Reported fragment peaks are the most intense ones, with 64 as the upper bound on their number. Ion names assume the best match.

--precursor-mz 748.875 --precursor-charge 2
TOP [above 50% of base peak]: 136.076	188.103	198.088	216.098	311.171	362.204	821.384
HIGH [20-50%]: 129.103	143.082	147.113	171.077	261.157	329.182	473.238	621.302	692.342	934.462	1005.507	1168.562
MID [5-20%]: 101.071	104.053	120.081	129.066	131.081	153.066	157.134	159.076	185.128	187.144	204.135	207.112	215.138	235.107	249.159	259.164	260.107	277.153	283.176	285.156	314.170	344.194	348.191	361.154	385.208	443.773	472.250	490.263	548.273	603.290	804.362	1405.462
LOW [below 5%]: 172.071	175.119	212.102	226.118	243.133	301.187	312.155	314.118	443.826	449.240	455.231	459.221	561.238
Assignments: 147.113 y1, 204.135 y2, 261.157 y3, 362.204 y4, 490.263 y5, 621.302 y6, 692.342 y7, 821.384 y8, 934.462 y9, 1005.507 y10, 1168.562 y11, 216.098 b2, 329.182 b3, 129.103 y1-H2O, 344.194 y4-H2O, 472.250 y5-H2O, 473.238 y5-NH3, 603.290 y6-H2O, 804.362 y8-NH3, 459.221 y9-NH3++, 198.088 b2-H2O, 311.171 b3-H2O, 312.155 b3-NH3, 188.103 a2, 301.187 a3, 131.081 int(TG-CO), 157.134 int(AI-CO), 159.076 int(TG), 185.128 int(AI), 187.144 int(TI-CO), 207.112 int(YA-CO), 215.138 int(TI), 235.107 int(YA), 243.133 int(IE), 249.159 int(IY-CO), 260.107 int(MQ), 277.153 int(IY), 314.170 int(AIE), 348.191 int(IYA), 361.154 int(MQT), 385.208 int(AIEA), 449.240 int(TIYA), 101.071 imm. Q, 104.053 imm. M, 136.076 imm. Y
Ranking:
1. NTIYAIEAMQTGGK (prob. 0.99)
Calculated monoisotopic mass: 1495.7341 Da; Intensity explained: 84%; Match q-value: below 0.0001; Stretches of unproven order: N1-T2

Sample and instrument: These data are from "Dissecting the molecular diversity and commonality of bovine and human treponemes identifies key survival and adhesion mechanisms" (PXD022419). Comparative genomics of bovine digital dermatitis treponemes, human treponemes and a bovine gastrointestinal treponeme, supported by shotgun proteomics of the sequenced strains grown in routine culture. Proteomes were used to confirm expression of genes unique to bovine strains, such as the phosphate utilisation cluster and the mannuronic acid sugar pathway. The protease used was trypsin. Acquisition was done on Q Exactive.